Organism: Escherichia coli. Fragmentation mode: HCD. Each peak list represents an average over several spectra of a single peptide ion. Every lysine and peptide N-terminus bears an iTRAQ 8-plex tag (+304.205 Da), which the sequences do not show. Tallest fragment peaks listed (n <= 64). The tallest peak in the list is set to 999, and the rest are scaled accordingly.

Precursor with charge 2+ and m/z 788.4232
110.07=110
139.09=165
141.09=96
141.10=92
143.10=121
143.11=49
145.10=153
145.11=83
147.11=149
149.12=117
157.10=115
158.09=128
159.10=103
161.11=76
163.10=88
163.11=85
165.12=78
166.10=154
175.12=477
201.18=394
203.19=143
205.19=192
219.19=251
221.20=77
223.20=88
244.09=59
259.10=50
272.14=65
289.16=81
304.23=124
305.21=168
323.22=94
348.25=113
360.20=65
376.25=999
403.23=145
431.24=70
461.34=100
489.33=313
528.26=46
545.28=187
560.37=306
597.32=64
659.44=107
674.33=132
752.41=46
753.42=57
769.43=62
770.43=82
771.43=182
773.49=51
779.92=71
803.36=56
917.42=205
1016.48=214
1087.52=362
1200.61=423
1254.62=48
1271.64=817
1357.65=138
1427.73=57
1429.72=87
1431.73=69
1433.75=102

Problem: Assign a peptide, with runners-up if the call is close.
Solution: {"ALAVNEENAAGGR": "99%"}

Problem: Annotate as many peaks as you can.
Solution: 376.25 -> b1, 175.12 -> y1, 1200.61 -> y12, 1087.52 -> y11, 489.33 -> b2, 560.37 -> b3, 1016.48 -> y10, 917.42 -> y9, 545.28 -> y6, 305.21 -> intact tag, 674.33 -> y7, 158.09 -> y1-NH3, 348.25 -> a1, 659.44 -> b4, 461.34 -> a2, 289.16 -> y3, 779.92 -> p-NH3(2+), 431.24 -> y5, 272.14 -> y3-NH3, 360.20 -> y4, 244.09 -> internal NE, 803.36 -> y8, 773.49 -> b5, 259.10 -> internal EE, 528.26 -> y6-NH3

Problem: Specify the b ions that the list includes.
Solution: b1, b2, b3, b4 and b5.

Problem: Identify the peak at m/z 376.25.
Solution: For m/z 376.25, the assignment is b1: the first residue (A), charge 1+.